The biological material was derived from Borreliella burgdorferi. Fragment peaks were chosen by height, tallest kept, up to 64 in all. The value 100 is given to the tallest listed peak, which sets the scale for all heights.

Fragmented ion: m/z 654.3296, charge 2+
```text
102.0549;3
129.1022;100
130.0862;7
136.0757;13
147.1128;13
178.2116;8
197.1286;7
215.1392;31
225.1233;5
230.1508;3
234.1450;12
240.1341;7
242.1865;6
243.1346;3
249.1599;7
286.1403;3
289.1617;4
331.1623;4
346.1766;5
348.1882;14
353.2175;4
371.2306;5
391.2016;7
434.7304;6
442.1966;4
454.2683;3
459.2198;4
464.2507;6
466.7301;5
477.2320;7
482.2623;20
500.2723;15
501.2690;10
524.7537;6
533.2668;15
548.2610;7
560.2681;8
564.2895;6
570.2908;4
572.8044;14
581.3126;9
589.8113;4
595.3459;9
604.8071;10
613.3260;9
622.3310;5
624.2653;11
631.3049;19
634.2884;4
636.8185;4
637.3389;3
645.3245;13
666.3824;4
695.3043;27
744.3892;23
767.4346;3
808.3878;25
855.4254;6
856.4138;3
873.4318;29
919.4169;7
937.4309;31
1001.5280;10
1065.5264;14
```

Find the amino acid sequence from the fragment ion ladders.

Precursor neutral mass is 1306.645 Da (m/z 654.3296, charge state 2+).

Reading from the C-terminal end, the y series starts at water plus a proton (19.018):
y1 147.1128: +128.0950 = K
y2 234.1450: +87.0322 = S
y3 348.1882: +114.0432 = N
y4 477.2320: +129.0438 = E
y5 624.2653: +147.0333 = M(+15.99)
y6 695.3043: +71.0390 = A
y7 808.3878: +113.0835 = L/I
y8 937.4309: +129.0431 = E
y9 1065.5264: +128.0955 = K
Beyond the last y ion, up to the whole peptide (MH+): 242.13 = a gap that may be E + L/I, or K + N (this step gives no order)

b series, read from the N-terminus, starting from a proton (1.007):
b2 243.1346: +242.1273 = a gap that may be E + L/I, or K + N (this step gives no order)
b3 371.2306: +128.0960 = K
b4 500.2723: +129.0417 = E

That gives [242.1273 Da]KELAM[+15.9949]ENSK; these steps do not settle the rest. L = Leu or Ile.

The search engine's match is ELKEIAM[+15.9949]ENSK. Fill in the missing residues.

242.1273 Da is EL, whose residues add up to 242.127.
Total: 1306.644 Da calculated, 1306.645 Da from the precursor.

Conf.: 99%
Fragment assignments: 129.10 = y1-H2O; 215.14 = a2; 937.43 = y8; 873.43 = y8-CH4SO; 695.30 = y6; 808.39 = y7; 744.39 = y7-CH4SO; 482.26 = b4-H2O; 631.30 = y6-CH4SO; 533.27 = y9^2+; 500.27 = b4; 348.19 = y3; 1065.53 = y9; 645.32 = parent-H2O^2+; 147.11 = y1; 234.15 = y2; 624.27 = y5; 1001.53 = y9-CH4SO; 501.27 = y9-CH4SO^2+; 595.35 = b5-H2O; 560.27 = y5-CH4SO; 130.09 = y1-NH3; 919.42 = y8-H2O; 477.23 = y4; 524.75 = y9-NH3^2+; 242.19 = int LK; 371.23 = b3; 622.33 = parent-CH4SO^2+; 225.12 = b2-H2O; 353.22 = b3-H2O; 666.38 = b6-H2O; 589.81 = y10^2+; 459.22 = y4-H2O; 331.16 = y3-NH3; 767.43 = b7-CH4SO; 243.13 = b2; 102.05 = a1